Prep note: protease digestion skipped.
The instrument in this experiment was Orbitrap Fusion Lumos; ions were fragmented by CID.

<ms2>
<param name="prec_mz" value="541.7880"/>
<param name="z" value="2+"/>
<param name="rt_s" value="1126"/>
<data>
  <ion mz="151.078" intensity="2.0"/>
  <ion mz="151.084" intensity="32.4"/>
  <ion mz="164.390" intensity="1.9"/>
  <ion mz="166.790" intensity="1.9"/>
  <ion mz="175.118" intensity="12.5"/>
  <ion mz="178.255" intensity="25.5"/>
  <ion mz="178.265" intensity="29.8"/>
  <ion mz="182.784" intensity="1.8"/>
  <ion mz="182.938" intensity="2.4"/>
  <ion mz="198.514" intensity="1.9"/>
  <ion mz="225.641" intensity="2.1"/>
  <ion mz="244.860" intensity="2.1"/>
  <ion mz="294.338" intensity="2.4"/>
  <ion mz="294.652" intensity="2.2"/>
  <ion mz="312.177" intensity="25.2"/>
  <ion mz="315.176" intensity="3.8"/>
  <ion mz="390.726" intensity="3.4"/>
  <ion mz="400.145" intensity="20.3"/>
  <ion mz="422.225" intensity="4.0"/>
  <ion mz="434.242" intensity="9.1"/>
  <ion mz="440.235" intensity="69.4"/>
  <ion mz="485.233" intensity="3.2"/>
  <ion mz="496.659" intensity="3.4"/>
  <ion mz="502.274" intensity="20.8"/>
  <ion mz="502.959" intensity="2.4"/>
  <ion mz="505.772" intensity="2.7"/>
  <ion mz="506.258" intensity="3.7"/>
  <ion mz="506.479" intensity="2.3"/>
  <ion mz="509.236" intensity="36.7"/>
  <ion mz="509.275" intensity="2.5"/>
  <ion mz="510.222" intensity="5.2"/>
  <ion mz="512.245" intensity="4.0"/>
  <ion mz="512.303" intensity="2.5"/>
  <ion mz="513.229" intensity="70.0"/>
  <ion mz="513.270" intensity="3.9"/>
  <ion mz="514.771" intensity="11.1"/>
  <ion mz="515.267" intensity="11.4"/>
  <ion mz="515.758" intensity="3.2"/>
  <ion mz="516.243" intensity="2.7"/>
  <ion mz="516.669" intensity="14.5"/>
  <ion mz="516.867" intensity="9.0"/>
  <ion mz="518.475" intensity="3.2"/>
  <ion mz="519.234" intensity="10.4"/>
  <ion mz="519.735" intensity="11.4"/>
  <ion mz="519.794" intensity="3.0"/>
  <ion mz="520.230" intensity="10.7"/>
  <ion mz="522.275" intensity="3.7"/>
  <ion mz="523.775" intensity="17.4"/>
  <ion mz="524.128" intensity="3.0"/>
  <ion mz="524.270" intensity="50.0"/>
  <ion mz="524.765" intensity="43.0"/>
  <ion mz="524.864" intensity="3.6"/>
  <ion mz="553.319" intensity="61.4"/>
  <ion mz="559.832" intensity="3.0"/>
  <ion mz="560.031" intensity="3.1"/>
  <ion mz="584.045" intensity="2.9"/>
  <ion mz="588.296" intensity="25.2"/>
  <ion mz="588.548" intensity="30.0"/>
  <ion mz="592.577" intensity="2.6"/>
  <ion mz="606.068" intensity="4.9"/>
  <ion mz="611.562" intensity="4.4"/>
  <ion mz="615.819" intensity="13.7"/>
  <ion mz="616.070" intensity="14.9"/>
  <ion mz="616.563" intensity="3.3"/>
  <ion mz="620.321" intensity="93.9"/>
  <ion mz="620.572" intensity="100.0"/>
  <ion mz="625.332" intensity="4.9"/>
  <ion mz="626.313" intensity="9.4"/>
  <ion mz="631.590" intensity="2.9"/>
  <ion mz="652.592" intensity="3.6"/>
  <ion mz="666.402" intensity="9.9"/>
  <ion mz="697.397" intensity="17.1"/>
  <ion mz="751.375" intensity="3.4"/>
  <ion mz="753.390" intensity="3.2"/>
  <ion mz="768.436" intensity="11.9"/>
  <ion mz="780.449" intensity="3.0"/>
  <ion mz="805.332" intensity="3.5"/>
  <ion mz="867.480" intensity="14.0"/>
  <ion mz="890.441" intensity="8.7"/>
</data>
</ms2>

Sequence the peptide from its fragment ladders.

The uncharged mass of the precursor at m/z 541.7880 (2+) is 1081.561 Da.

Reading the y ions from the C-terminus, with water plus a proton (19.018) as the start:
y1 175.118: +156.100 = R
y2 312.177: +137.059 = H
y3 440.235: +128.058 = Q
y4 553.319: +113.084 = L/I
y5 666.402: +113.083 = L/I
y6 780.449: +114.047 = N
y7 867.480: +87.031 = S
End of the y ladder to MH+: 215.09 = a gap that fits N + T, or Q + S (order open)

Reading, N- to C-terminus: [gap 215.09]SNLLQHR (unresolved stretches are given as masses). Each L may be isoleucine.

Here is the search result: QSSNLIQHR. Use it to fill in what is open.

215.09: QS, 215.091 by calculation
The peptide's calculated mass is 1081.563 Da.

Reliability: 99%
Peak assignments: 175.12 [y1]; 312.18 [y2]; 390.73 [y6(2+)]; 400.15 [b4-17]; 422.23 [y3-18]; 434.24 [y7(2+)]; 440.24 [y3]; 512.25 [b5-18]; 513.23 [b5-17]; 553.32 [y4]; 625.33 [b6-18]; 626.31 [b6-17]; 666.40 [y5]; 753.39 [b7-18]; 780.45 [y6]; 867.48 [y7]; 890.44 [b8-18]